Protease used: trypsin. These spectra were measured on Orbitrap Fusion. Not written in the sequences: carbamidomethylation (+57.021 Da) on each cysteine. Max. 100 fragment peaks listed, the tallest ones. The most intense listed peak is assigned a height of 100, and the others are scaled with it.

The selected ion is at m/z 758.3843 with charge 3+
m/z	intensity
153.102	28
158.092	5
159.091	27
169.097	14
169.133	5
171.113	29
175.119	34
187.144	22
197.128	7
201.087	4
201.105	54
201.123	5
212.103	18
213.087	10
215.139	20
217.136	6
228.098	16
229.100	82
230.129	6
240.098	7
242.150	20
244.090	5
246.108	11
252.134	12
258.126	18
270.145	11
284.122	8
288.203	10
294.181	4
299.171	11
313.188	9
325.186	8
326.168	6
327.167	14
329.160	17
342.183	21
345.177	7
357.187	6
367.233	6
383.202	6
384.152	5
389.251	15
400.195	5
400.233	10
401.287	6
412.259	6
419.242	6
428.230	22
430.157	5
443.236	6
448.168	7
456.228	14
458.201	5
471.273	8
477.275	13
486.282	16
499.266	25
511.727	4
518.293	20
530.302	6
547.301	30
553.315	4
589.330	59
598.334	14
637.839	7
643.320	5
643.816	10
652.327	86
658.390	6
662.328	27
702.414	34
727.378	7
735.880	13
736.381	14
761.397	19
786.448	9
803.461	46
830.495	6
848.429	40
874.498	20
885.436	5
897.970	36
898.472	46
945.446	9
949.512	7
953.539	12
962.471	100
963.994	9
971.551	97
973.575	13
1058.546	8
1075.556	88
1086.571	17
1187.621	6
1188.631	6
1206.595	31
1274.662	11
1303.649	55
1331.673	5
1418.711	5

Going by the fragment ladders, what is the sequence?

Precursor neutral mass is 2272.131 Da (m/z 758.3843, charge state 3+).

y ladder, starting at 19.018 for water plus a proton, read from the C-terminus:
y1 175.119: +156.101 = R
y2 288.203: +113.084 = L/I
y3 389.251: +101.048 = T
y4 518.293: +129.042 = E
y5 589.330: +71.037 = A
y6 702.414: +113.084 = L/I
y7 803.461: +101.047 = T
y8 874.498: +71.037 = A
y9 971.551: +97.053 = P
y10 1086.571: +115.020 = D
y11 1187.621: +101.050 = T
y12 1274.662: +87.041 = S
y13 1331.673: +57.011 = G
y14 1418.711: +87.038 = S
Last y ion to MH+: 854.43 = an open gap

b fragments, read from the N-terminus, starting with one proton (1.007):
b2 171.113: +170.106 = a gap (could be A + V, or G + L/I, in either order)
b3 242.150: +71.037 = A
b4 428.230: +186.080 = W
b5 499.266: +71.036 = A
b6 598.334: +99.068 = V
b7 727.378: +129.044 = E

The complement of y 1418.711 lies 128.06 from b 727.378: Q

These singly charged ions give only part of the sequence: {170.106}AWAVEQSGSTDPATLAETLR. Any L could be I.

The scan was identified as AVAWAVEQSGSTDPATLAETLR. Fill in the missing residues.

The gap of 170.106 is AV, calculated 170.106.
Calculated mass 2272.134 Da; observed 2272.131 Da.

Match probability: 99%
Labelled peaks: b2-H2O = 153.102; y1-NH3 = 158.092; imm(W) = 159.091; b2 = 171.113; y1 = 175.119; internal GST-H2O = 228.098; b3 = 242.150; internal GST = 246.108; internal PAT-H2O = 252.134; internal PAT = 270.145; internal DPA = 284.122; y2 = 288.203; internal AWA = 329.160; y3 = 389.251; a4 = 400.233; b4 = 428.230; a5 = 471.273; y9-H2O²⁺ = 477.275; y9²⁺ = 486.282; b5 = 499.266; y4 = 518.293; y5 = 589.330; b6 = 598.334; y6 = 702.414; b7 = 727.378; y7 = 803.461; y8 = 874.498; y9-H2O = 953.539; y9 = 971.551; y10 = 1086.571; y11 = 1187.621; y11 13C = 1188.631; y12 = 1274.662; y13 = 1331.673; y14 = 1418.711